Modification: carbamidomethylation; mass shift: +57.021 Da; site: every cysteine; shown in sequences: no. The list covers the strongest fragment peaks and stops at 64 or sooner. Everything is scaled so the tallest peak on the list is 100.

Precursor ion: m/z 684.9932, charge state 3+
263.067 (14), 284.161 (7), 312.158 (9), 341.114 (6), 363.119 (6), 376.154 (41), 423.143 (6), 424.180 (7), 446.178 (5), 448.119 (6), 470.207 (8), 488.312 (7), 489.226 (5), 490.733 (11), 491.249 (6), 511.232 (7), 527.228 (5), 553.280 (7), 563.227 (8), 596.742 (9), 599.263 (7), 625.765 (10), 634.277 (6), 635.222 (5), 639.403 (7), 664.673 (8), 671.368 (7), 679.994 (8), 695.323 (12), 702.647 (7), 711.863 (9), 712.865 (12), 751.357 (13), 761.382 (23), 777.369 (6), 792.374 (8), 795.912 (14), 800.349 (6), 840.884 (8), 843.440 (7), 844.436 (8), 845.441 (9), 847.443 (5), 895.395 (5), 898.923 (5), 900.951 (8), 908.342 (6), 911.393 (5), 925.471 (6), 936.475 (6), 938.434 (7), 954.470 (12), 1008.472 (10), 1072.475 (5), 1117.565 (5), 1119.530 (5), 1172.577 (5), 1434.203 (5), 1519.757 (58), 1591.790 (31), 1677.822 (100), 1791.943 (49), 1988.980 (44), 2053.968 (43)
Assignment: M[+15.9949]DISAPDVEVHGPEWNLK (0.90)
PTMs: oxidation on M1
Chemical formula: C90H137N23O30S
Calculated monoisotopic mass: 2051.9622 Da
Precursor mass error: -2.2 ppm
Backbone bonds with an ion: 7 of 17
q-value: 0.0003
From protein: AHNAK nucleoprotein (Ahnak, E9Q616)
Residues: 616-633
Organism: Mus musculus
Observed mass: 2051.958 Da
Ion assignments: 263.067 b2 | 312.158 b3-CH4SO | 376.154 b3 | 470.207 int. GPEW | 527.228 int. PEWN | 634.277 b12++ | 711.863 y12++ | 795.912 y14++ | 843.440 y7 | 1519.757 y13 | 1677.822 y15

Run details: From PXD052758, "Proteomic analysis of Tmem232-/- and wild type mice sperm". Sample organism: Mus musculus. The sample: material: sperm from caudal epididymis; time: 8 weeks old; multiplexed genotypes: Tmem232 knockout and wild type. Enzyme used for proteolysis: trypsin. Data were collected on timsTOF Pro. Note that fragments of known charge are reported as if singly charged.